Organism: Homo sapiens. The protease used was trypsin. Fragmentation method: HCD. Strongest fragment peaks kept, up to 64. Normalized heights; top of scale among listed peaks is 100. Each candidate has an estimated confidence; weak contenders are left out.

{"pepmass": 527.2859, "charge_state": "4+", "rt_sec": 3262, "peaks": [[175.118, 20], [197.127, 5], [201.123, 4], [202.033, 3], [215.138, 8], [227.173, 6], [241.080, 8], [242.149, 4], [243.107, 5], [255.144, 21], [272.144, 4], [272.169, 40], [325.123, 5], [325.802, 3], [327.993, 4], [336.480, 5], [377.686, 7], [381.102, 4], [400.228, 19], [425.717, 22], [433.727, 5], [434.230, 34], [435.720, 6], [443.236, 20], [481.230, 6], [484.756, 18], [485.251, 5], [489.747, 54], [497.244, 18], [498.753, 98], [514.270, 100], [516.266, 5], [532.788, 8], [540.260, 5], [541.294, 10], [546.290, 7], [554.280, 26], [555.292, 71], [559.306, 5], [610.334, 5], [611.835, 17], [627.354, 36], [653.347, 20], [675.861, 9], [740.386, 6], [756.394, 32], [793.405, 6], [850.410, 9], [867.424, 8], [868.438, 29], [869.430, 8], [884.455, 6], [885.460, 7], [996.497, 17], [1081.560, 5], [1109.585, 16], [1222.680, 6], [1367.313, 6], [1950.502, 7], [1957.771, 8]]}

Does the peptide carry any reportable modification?
No modifications to list.

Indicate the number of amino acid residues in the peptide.
Residue count: 17.

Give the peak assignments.
y1 +R = 175.12; y2 +P = 272.17; y3 +Q = 400.23; y4 +N = 514.27; y5 +L = 627.35; y6 +E = 756.39; y7 +Q = 884.46; b6 = 740.39; b7 +Q = 868.44; b8 +Q = 996.50; b8++ = 498.75; b9 +L = 1109.59; b9++ = 555.29; b10++ +L = 611.84; b11++ +Q = 675.86; y2-NH3 = 255.14; y4-NH3 = 497.24; y5-NH3 = 610.33; y7-NH3 = 867.42; y7-H2O++ = 433.73; b7-H2O++ = 425.72; b8-H2O++ = 489.75; b9-H2O++ = 546.29; a2 = 215.14; LL internal = 227.17; QL internal = 242.15; NQ internal = 243.11

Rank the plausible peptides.
  ELHRGFQQLLQELNQPR (99%)

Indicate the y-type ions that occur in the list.
y1, y2, y3, y4, y5, y6 and y7.

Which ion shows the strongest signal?
What appears at m/z 514.270 is y4, namely the last 4 residues (NQPR), charge 1+.

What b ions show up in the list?
b6, b7, b8, b9, b10 and b11.